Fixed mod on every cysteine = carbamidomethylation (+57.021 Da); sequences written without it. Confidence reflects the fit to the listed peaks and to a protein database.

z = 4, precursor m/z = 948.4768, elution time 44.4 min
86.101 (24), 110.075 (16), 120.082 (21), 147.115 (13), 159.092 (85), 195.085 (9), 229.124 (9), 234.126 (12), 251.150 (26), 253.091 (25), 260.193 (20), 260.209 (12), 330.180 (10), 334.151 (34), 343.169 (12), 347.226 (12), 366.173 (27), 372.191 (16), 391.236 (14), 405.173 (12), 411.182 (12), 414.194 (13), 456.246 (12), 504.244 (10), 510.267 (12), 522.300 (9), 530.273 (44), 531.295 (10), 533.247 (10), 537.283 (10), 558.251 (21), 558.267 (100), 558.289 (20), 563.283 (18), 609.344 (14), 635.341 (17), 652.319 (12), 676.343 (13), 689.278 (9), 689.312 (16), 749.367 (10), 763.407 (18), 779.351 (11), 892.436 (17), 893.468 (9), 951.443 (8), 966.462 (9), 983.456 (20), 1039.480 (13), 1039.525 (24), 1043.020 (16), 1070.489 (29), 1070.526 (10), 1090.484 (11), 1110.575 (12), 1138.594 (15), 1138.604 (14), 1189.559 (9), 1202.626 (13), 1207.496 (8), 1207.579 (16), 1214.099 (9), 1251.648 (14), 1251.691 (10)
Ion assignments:
147.115 → y1
260.193 → y2
347.226 → y3
749.367 → y7
983.456 → y9
1070.489 → y10
1207.579 → y11
1043.020 → y20^2
1214.099 → y23^2
251.150 → b2
366.173 → b3
635.341 → b6
763.407 → b7
892.436 → b8
1039.525 → b9
1138.594 → b10
1251.691 → b11
1189.559 → y11-H2O
652.319 → y12-NH3^2
456.246 → internal IIND
504.244 → internal VQEF
120.082 → immonium F
Rank 1: IHDLGVQEFVIINDLALGHDASIIHSFSADSESLK (almost certain)
Formula: C169H264N44O55
Precursor error: -11.4 ppm
Explained intensity: 32%
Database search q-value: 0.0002
Neutral mass: 3789.878 Da
Order taken from the database: I1-H2, L4-V6, N13-L15, A16-I24, F27-S28, A29-E32

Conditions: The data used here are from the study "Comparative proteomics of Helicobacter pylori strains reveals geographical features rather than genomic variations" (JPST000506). Sample details: organism: Helicobacter pylori. For digestion, trypsin was used.